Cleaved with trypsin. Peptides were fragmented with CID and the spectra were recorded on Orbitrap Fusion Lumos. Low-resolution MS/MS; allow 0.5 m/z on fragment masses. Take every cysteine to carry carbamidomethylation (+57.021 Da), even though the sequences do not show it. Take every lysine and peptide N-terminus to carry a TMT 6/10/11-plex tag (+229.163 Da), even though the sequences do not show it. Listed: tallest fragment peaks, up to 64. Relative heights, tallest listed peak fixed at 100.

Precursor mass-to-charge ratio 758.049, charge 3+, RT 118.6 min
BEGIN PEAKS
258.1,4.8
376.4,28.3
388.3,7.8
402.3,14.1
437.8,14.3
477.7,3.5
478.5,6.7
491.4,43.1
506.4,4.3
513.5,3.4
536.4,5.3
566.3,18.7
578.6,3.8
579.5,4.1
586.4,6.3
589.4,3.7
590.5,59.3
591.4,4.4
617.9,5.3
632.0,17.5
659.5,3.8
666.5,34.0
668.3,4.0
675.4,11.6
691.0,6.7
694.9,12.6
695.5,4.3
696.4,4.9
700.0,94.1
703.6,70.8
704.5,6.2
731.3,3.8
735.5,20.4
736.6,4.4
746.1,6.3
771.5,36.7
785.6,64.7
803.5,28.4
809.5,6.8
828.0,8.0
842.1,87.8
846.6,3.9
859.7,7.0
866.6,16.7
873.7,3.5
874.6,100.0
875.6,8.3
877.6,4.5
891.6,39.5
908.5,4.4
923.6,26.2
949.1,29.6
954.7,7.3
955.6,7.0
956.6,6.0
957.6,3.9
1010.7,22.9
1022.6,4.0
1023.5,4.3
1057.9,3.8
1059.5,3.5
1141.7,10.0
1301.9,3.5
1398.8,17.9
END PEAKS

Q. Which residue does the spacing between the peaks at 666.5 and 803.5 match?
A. gap=137.0; residue=histidine (H); residue mass=137.1

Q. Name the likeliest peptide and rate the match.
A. LYCHAPCMSGYLVDK - 99%

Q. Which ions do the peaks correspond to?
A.
376.4,y1
402.3,b4(2+)
437.8,b5(2+)
491.4,y2
506.4,b2
566.3,b7(2+)
590.5,y3
591.4,y3 iso1
632.0,b8(2+)
666.5,b3
675.4,b9(2+)
691.0,y10-H2O(2+)
694.9,b10-H2O(2+)
700.0,y10(2+)
703.6,y4
704.5,y4 iso1
735.5,y11(2+)
785.6,b11(2+)
803.5,b4
842.1,b12(2+)
866.6,y5
874.6,b5
875.6,b5 iso1
891.6,b13(2+)
923.6,y6
949.1,b14(2+)
1010.7,y7
1141.7,y8
1301.9,y9
1398.8,y10

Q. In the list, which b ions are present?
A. b2, b3, b4, b5, b7, b8, b9, b11, b12, b13 and b14.

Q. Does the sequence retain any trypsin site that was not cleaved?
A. Zero.

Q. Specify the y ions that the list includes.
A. y1, y2, y3, y4, y5, y6, y7, y8, y9, y10 and y11.